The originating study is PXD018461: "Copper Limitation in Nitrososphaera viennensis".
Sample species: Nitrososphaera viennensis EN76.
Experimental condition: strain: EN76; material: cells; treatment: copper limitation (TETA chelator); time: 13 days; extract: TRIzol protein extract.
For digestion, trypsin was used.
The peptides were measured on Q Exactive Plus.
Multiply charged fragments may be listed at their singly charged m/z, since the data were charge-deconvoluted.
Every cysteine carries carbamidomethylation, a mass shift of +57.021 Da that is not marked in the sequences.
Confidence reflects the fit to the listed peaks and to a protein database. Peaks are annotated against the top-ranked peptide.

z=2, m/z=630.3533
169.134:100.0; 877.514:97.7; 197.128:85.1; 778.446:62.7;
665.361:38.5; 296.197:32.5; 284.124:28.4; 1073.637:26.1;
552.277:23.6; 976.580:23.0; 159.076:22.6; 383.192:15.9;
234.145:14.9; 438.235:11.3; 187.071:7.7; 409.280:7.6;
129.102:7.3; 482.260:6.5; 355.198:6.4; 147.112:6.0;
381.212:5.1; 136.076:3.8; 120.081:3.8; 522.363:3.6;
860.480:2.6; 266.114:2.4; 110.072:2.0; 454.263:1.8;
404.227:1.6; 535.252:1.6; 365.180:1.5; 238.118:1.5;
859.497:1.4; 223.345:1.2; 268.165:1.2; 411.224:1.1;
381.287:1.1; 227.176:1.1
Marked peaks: 147.112 is y1 +K, 234.145 is y2 +S, 381.212 is y3 +F, 438.235 is y4 +G, 552.277 is y5 +N, 665.361 is y6 +L, 778.446 is y7 +L, 877.514 is y8 +V, 976.580 is y9 +V, 1073.637 is y10 +P, 187.071 is b2 +DA, 284.124 is b3 +P, 383.192 is b4 +V, 482.260 is b5 +V, 129.102 is y1-18, 535.252 is y5-17, 859.497 is y8-18, 860.480 is y8-17, 266.114 is b3-18, 365.180 is b4-18, 159.076 is a2, 355.198 is a4, 454.263 is a5, 169.134 is int PV-28, 197.128 is int PV, 227.176 is int LL, 268.165 is int APV, 296.197 is int PVV, 409.280 is int PVVL, 522.363 is int PVVLL, 120.081 is imm. F
What it could be:
#1 DAPVVLLNGFSK (99%)
Theoretical neutral mass: 1258.6921 Da; Matched intensity: 98%; Cleavages seen: 10 of 11; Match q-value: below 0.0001; Source protein: Aminotransferase (NVIE_027470, A0A060HKI3); Residues: 222-233; Neutral mass: 1258.692 Da